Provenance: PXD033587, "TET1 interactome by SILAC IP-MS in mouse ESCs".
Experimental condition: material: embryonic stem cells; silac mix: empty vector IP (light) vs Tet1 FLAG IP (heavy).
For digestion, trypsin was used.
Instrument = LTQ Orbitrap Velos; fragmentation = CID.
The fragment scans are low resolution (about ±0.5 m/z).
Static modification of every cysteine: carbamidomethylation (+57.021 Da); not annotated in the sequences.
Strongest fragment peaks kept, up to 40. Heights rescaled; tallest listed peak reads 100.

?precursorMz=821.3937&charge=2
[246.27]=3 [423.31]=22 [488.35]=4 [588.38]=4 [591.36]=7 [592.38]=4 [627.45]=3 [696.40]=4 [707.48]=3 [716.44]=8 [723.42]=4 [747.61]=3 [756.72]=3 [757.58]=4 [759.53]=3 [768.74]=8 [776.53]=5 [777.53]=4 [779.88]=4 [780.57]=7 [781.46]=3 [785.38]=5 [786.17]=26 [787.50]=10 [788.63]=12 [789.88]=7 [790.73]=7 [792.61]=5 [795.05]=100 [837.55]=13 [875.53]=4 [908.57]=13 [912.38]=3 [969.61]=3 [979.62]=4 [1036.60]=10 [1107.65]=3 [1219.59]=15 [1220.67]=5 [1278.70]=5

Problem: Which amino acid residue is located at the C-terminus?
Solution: K, that is, lysine.

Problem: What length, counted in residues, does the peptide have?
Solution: 20 residues long.

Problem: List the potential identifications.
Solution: SYLGGGAGAAGGGGADPGNK[+8.0142]
Reliability: 99%

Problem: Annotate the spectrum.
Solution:
ion	m/z
y4	423.31
b7-H2O	588.38
y6-H2O	591.36
y18^2	696.40
b9-H2O	716.44
y8	723.42
y9	780.57
y9+i	781.46
b10-H2O	787.50
y10	837.55
y11	908.57
y12	979.62
y13	1036.60
y14	1107.65
b16	1219.59
b16+i	1220.67
y17	1278.70

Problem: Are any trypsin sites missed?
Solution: Count: 0.

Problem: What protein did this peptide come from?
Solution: Transcriptional repressor protein YY1 (Yy1, Q00899), residues 184 to 203.

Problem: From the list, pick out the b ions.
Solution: b16.